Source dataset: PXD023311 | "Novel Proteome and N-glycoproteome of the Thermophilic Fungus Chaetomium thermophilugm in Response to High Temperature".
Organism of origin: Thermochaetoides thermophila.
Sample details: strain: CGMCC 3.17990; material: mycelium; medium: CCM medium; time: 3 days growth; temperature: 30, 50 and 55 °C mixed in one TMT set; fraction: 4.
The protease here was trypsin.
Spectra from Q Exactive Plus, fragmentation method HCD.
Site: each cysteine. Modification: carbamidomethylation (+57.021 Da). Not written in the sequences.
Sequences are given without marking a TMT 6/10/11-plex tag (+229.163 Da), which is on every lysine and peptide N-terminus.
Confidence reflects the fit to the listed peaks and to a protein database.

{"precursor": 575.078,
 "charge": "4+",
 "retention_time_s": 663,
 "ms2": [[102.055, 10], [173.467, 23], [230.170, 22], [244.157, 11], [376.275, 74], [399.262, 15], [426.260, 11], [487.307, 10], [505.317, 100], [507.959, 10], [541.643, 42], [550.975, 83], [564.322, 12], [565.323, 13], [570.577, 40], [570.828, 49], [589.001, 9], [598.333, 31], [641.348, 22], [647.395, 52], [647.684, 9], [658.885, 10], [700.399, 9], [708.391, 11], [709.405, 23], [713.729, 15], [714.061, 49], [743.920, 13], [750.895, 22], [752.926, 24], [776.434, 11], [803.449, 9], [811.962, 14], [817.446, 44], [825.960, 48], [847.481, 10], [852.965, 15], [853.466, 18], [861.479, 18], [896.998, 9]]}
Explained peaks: y(1) +K at 376.28, y(2) +E at 505.32, y(4) +AA at 647.40, y(5) +E at 776.43, y(12) 2+ at 750.90, b(5) 2+ at 399.26, b(9) 3+ at 426.26, b(12) 3+ +GTS at 507.96, b(13) 2+ +E at 825.96, b(13) 3+ at 550.98, b(14) 2+ +A at 861.48, b(15) 2+ +A at 897.00, b(15) 3+ at 598.33, b(16) 3+ +E at 641.35, y(2)-H2O at 487.31, y(2)-H2O 2+ at 244.16, b(10)-NH3 2+ at 658.89, b(11)-NH3 2+ at 709.41, b(12)-NH3 2+ at 752.93, b(13)-NH3 2+ at 817.45, b(14)-NH3 2+ at 852.97, parent-H2O 4+ at 570.58, parent-NH3 4+ at 570.83, imm(E) at 102.06, whole tag at 230.17, b(14)-NH3 2+ M+1 at 853.47
Proposed peptide: LIANRPRPEGTSEAAEK (confidence 90%)
Molecular formula: C93[13C]8H171N27[15N]2O31; Theoretical neutral mass: 2296.2905 Da; Bond coverage: 7 of 16; Source protein: Methylenetetrahydrofolate dehydrogenase [NAD(+)] (CTHT_0009210, G0S093)